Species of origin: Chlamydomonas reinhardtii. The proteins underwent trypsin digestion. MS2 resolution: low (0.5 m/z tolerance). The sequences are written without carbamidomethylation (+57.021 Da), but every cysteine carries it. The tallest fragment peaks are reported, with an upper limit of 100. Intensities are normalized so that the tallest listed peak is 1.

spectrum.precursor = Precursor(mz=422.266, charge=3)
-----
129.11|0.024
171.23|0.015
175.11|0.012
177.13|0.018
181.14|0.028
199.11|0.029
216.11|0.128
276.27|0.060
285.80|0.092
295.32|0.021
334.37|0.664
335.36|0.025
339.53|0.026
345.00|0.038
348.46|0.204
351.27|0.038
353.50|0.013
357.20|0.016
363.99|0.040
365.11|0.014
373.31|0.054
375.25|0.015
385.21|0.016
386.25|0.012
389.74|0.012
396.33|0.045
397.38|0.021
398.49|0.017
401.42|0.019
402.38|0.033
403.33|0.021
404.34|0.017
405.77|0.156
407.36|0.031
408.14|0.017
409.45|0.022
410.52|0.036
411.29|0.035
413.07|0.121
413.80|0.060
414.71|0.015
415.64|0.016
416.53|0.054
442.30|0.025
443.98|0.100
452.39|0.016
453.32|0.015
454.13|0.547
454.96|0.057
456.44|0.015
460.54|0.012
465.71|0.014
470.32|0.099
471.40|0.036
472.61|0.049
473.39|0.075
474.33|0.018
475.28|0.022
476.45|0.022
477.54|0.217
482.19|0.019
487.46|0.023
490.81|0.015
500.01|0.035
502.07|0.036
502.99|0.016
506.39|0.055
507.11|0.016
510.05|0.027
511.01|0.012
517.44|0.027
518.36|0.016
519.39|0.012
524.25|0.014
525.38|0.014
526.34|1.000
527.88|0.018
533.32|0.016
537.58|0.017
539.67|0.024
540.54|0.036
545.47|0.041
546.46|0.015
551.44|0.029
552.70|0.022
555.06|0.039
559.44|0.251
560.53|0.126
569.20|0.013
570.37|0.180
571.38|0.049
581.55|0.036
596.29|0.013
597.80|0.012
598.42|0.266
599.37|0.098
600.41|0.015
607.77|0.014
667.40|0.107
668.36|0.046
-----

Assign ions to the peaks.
[(473.39, "y4"), (570.37, "y5"), (285.80, "y5(2+)"), (667.40, "y6"), (334.37, "y6(2+)"), (470.32, "b4"), (598.42, "b5"), (348.46, "b6(2+)"), (129.11, "a1"), (471.40, "b4+i"), (474.33, "y4+i"), (571.38, "y5+i"), (599.37, "b5+i"), (668.36, "y6+i")]

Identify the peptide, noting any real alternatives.
RTVLKPPQVAR
Reliability: very strong, 99%

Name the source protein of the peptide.
Eukaryotic translation initiation factor 2 subunit beta (CHLRE_12g531550v5, A0A2K3D4U8), residues 145 to 155.

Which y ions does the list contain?
y4, y5 and y6.

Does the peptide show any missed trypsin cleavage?
The missed-cleavage count is 1, with no cut after R1.